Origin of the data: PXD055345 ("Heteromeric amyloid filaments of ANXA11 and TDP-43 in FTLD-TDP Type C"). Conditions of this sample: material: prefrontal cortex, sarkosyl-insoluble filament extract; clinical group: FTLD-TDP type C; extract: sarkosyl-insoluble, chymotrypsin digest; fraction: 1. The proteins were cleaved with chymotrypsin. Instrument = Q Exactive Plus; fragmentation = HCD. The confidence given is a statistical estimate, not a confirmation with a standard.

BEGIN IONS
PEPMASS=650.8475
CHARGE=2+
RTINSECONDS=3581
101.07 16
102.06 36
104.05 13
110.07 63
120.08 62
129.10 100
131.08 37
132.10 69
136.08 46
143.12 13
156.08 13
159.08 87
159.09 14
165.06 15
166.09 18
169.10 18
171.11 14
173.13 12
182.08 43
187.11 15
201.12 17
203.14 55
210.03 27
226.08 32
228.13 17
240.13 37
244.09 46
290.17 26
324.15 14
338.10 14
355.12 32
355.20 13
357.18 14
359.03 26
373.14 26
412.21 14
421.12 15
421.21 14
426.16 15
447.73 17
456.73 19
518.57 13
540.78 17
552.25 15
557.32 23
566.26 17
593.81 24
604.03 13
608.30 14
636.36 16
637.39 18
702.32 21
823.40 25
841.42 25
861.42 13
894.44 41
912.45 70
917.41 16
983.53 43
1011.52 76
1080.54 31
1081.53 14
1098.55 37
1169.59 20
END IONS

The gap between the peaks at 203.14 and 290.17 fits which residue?
Measured gap 87.03 versus residue mass 87.03: a match to serine (S).

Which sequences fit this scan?
- ENEAVRAAAVSAL (prob. 99%)

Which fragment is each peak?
[(102.06, "a(1)"), (131.08, "int. SA-CO"), (132.10, "y(1)"), (143.12, "int. AV-CO"), (159.08, "int. SA"), (169.10, "int. VS-H2O"), (171.11, "int. AV"), (187.11, "int. VS"), (203.14, "y(2)"), (226.08, "b(2)-H2O"), (244.09, "b(2)"), (290.17, "y(3)"), (355.12, "b(3)-H2O"), (373.14, "b(3)"), (412.21, "b(8)-H2O 2+"), (421.21, "b(8) 2+"), (426.16, "b(4)-H2O"), (447.73, "b(9)-H2O 2+"), (456.73, "b(9) 2+"), (540.78, "b(11)-H2O 2+"), (823.40, "b(8)-H2O"), (841.42, "b(8)"), (894.44, "b(9)-H2O"), (912.45, "b(9)"), (983.53, "a(10)"), (1011.52, "b(10)"), (1080.54, "b(11)-H2O"), (1081.53, "b(11)-NH3"), (1098.55, "b(11)"), (1169.59, "b(12)")]